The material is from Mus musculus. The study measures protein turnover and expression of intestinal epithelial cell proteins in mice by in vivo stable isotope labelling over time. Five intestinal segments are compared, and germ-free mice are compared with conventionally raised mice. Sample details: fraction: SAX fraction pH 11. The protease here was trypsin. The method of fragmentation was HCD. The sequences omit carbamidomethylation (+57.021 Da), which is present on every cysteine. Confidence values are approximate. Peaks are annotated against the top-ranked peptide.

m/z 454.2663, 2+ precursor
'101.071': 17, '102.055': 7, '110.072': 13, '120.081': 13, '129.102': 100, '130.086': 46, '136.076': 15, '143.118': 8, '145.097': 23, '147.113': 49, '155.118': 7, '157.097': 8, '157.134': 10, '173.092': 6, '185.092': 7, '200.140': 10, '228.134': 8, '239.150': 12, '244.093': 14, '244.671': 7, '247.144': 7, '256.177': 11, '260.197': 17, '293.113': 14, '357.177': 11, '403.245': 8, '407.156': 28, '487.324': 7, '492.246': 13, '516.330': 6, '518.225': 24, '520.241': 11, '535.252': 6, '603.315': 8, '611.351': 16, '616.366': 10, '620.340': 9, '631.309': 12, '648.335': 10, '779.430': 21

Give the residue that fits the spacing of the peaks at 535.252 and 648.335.
It works out to 113.083, which fits leucine or isoleucine (L/I) (residue mass 113.084).

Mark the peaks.
147.113 y1 +K | 260.197 y2 +L | 487.324 y4 +NI | 616.366 y5 +E | 779.430 y6 +Y | 535.252 b4 | 648.335 b5 +I | 129.102 y1-H2O | 130.086 y1-NH3 | 518.225 b4-NH3 | 631.309 b5-NH3 | 620.340 a5 | 357.177 int ENI | 407.156 int YEN | 520.241 int YENI | 102.055 E immonium | 136.076 Y immonium

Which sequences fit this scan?
KYENILK (99%)